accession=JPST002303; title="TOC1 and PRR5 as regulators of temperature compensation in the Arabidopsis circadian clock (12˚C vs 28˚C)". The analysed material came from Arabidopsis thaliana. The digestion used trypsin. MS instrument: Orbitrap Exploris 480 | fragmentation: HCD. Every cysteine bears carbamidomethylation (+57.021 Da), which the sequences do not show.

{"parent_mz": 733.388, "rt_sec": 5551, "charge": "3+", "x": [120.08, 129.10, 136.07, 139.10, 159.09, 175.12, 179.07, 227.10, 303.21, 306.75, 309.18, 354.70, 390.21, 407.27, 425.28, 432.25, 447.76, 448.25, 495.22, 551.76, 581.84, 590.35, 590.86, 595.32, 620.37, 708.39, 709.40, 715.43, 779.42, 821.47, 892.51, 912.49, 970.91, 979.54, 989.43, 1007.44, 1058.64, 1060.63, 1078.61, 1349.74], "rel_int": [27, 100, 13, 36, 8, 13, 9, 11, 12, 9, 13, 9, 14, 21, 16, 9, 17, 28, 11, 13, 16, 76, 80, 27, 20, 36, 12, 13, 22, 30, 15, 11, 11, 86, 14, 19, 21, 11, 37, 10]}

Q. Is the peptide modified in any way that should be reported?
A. No, there is none to report.

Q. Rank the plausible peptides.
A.
  DMKPETFASLVSAILYEKR (secure)

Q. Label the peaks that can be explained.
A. 175.12 (y(1)), 303.21 (y(2)), 432.25 (y(3)), 595.32 (y(4)), 708.39 (y(5)), 354.70 (y(5)^2), 821.47 (y(6)), 892.51 (y(7)), 979.54 (y(8)), 1078.61 (y(9)), 1349.74 (y(12)), 912.49 (y(16)^2), 1007.44 (b(9)), 989.43 (b(9)-H2O), 495.22 (b(9)-H2O^2), 551.76 (b(10)-H2O^2), 120.08 (imm F), 136.07 (imm Y)

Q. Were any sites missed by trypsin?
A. After K18; 1 in total.

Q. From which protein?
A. Proteasome subunit beta type-3-A (PBC1, Q9XI05), residues 81 to 99; number of other genes with the same peptide: 3.

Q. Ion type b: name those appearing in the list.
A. b9.

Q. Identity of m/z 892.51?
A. Assignment for m/z 892.51: y(7), i.e. the last 7 residues (AILYEKR), charge 1+.